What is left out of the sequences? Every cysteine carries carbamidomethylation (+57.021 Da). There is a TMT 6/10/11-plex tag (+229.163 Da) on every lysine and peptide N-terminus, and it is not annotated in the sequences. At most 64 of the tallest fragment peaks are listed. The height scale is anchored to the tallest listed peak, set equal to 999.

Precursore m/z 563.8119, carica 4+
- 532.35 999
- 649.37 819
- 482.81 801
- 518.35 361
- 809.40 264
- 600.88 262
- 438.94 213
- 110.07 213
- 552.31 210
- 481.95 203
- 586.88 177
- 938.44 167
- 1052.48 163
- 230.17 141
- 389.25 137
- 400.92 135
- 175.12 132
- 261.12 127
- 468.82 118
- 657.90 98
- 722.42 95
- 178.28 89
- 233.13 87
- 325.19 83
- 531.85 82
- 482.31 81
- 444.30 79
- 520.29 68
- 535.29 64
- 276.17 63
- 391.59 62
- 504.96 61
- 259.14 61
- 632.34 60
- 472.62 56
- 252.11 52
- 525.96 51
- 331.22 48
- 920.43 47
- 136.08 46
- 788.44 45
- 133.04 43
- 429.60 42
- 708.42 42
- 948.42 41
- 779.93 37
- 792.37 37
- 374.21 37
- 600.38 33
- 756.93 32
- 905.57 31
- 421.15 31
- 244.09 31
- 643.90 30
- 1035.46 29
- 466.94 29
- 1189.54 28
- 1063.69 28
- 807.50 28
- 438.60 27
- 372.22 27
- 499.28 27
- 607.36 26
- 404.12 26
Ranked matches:
#1 TLYKVHNECPYITR | 0.99
Formula: C96[13C]8H164N24[15N]2O27S; Error: -0.2 ppm; Bonds covered: 13 of 13; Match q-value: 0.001; Observed mass: 2251.218 Da; Order taken from the database: none
Assignments:
175.12 → y1
276.17 → y2
389.25 → y3
552.31 → y4
649.37 → y5
325.19 → y5^2
809.40 → y6
938.44 → y7
1052.48 → y8
1189.54 → y9
331.22 → b1
444.30 → b2
607.36 → b3
482.81 → b4^2
1063.69 → b5
532.35 → b5^2
600.88 → b6^2
400.92 → b6^3
657.90 → b7^2
438.94 → b7^3
722.42 → b8^2
481.95 → b8^3
535.29 → b9^3
259.14 → y2-17
372.22 → y3-17
632.34 → y5-17
792.37 → y6-17
920.43 → y7-18
1035.46 → y8-17
233.13 → int(PY-28)
244.09 → int(NE)
252.11 → int(HN)
261.12 → int(PY)
374.21 → int(PYI)
404.12 → int(NEC)
421.15 → int(CPY)
110.07 → immonium H
133.04 → immonium C(cam)
136.08 → immonium Y
230.17 → tag ion

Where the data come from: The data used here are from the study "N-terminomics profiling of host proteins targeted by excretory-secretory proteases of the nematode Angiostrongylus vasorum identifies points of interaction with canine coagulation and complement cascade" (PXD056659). Species listed for the study: Canis lupus familiaris and Angiostrongylus vasorum. The sample: material: serum; health: healthy; tmt channels: Angiostrongylus vasorum ESP-treated and PBS control, 5 dogs each; extract: post-polymer N-terminal peptides (TAILS). The protease used was trypsin. Data were collected with HCD fragmentation on Orbitrap Fusion Lumos.